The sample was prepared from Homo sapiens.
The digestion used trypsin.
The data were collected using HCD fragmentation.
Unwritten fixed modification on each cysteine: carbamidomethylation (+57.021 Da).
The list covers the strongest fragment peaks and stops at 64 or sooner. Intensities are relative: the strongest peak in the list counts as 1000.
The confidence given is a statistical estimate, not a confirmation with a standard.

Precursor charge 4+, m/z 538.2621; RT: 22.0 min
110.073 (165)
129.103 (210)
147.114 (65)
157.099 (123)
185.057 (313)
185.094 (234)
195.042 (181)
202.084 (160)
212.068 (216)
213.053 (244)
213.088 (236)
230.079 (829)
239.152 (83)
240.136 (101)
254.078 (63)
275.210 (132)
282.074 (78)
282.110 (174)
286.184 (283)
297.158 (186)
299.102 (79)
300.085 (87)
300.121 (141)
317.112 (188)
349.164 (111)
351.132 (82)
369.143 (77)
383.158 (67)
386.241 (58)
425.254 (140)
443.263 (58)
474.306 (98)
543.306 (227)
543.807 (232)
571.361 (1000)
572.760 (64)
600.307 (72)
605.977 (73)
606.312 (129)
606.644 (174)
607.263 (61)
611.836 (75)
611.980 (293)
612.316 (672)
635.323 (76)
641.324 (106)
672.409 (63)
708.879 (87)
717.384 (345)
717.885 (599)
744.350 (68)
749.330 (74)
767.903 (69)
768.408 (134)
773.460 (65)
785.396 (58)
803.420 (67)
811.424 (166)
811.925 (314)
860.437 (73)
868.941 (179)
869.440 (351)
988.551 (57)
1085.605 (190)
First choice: DNSPDSTPNHPSQTTPAQKK
ID confidence: firm, 99%
Other candidates: none close
Modified residues: none
Formula: C88H140N28O35
Calculated monoisotopic mass: 2149.0036 Da
Bonds covered: 15 of 19
From protein: Ankyrin repeat domain-containing protein 12 (ANKRD12, Q6UB98)
Residues: 147-166
Organism: Homo sapiens
Observed mass: 2149.019 Da
Order not shown by the fragments: D1-N2, P8-N9, S12-Q13, A17-Q18
Ion assignments: 571.361 -> y5, 230.079 -> b2, 717.885 -> y13 2+ M+1, 869.440 -> y16 2+ M+1, 717.384 -> y13 2+, 811.925 -> y15 2+ M+1, 611.980 -> y17 3+, 286.184 -> y5 2+, 213.053 -> b2-NH3, 213.088 -> PD internal, 185.094 -> SP internal, 543.807 -> y10 2+ M+1, 543.306 -> y10 2+, 212.068 -> b2-H2O, 129.103 -> y1-H2O, 1085.605 -> y10, 317.112 -> b3, 297.158 -> PAQ internal, 868.941 -> y16 2+, 282.110 -> SPD-H2O internal, 811.424 -> y15 2+, 110.073 -> immonium H, 202.084 -> a2, 300.121 -> SPD internal, 425.254 -> PAQK internal, 275.210 -> y2, 157.099 -> SP-CO internal, 349.164 -> PNH internal, 474.306 -> y4, 300.085 -> b3-NH3, 299.102 -> b3-H2O, 611.836 -> y11 2+, 767.903 -> y14 2+, 773.460 -> y7, 147.114 -> y1, 672.409 -> y6, 386.241 -> y3-NH3, 988.551 -> y9